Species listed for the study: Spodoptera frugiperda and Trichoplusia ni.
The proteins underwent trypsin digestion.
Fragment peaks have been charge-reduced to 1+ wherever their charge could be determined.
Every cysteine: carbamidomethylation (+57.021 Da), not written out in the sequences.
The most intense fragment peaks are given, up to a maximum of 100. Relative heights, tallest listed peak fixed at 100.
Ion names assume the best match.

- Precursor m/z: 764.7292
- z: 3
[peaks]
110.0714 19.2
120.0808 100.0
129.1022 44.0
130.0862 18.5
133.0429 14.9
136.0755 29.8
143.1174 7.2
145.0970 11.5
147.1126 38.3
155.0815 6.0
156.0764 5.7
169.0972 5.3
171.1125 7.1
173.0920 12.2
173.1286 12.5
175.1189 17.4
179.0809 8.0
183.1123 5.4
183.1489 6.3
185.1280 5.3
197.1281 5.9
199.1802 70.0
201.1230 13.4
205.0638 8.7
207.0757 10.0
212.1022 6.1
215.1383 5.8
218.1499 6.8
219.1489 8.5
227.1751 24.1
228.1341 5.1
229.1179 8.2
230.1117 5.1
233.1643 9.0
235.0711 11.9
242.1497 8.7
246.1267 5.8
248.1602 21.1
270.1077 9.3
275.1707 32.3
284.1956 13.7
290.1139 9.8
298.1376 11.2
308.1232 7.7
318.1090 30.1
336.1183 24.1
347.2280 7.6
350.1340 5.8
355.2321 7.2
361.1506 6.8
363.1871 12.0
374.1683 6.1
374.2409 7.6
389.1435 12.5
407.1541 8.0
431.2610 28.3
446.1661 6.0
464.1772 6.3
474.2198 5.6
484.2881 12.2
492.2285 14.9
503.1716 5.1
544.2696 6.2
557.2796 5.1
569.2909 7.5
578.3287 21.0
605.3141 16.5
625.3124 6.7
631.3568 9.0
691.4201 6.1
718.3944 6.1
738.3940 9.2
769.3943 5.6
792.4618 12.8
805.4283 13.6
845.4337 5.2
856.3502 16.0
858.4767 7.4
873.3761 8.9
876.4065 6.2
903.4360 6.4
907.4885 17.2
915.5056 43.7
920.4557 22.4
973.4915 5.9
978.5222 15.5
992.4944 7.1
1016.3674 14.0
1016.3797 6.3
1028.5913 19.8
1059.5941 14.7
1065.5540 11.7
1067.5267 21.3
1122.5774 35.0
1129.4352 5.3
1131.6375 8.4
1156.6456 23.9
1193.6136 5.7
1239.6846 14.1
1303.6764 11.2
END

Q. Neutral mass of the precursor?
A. Mass (neutral) 2291.166 Da, computed as (m/z − 1.00728) × 3.

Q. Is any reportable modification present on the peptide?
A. Yes, the following: oxidation on M11.

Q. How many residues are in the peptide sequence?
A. Residue count: 23.

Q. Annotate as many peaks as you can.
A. y1 147.1126, y3 347.2280, y4 484.2881, y5 631.3568, y8 858.4767, y9 915.5056, y10 1028.5913, y12 1156.6456, y13 1303.6764, b2 227.1751, b9 876.4065, y1-H2O 129.1022, y1-NH3 130.0862, y13-CH4SO 1239.6846, a2 199.1802, internal IGG 228.1341, internal GAI 242.1497, Imm-H 110.0714, Imm-F 120.0808

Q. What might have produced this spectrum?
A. ILDDSGGAFIM[Oxidation]GAIGGGIFHSIK - 0.99